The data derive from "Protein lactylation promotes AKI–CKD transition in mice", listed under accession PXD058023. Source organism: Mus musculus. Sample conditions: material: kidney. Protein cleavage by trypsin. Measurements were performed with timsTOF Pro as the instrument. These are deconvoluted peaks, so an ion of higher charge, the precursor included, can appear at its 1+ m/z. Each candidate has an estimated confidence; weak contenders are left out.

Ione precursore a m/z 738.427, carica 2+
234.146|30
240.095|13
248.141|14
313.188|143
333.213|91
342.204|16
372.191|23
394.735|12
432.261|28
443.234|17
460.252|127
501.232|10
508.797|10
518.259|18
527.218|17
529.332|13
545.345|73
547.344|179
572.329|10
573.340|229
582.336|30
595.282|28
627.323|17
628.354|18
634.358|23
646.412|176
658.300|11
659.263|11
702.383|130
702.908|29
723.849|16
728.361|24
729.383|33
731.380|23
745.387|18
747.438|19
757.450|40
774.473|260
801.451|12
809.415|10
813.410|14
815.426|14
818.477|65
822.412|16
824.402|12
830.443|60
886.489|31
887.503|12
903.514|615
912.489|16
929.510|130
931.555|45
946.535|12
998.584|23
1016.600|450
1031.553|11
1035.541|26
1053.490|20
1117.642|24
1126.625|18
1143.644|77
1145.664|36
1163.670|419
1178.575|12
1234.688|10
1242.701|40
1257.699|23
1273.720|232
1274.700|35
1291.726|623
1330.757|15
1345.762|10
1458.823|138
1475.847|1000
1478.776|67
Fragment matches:
234.146,y2
313.188,b3
333.213,y3
432.261,a4
443.234,b4-NH3
460.252,b4
508.797,y8++
518.259,QFLE internal
529.332,y4-H2O
545.345,a5
547.344,y4
572.329,b9++
573.340,b5
582.336,y9++
646.412,y5
702.383,b6
702.908,y11++
757.450,y6-NH3
774.473,y6
813.410,b7-NH3
830.443,b7
886.489,y7-NH3
903.514,y7
912.489,b8-NH3
929.510,b8
998.584,y8-H2O
1016.600,y8
1126.625,b9-NH3
1143.644,b9
1145.664,y9-H2O
1163.670,y9
1242.701,b10
1273.720,y10-H2O
1274.700,y10-NH3
1291.726,y10
1475.847,parent
Rank 1: ALQFLEQVK(+86.04)VSK
P(correct): 0.90
Other possibilities: none in contention
Mods: hydroxyisobutyrylation on K9
Calculated monoisotopic mass: 1474.8395 Da
Intensity explained: 86%
From protein: T-complex protein 1 subunit zeta (Cct6a, P80317)
Location: 130-141
Taxon: Mus musculus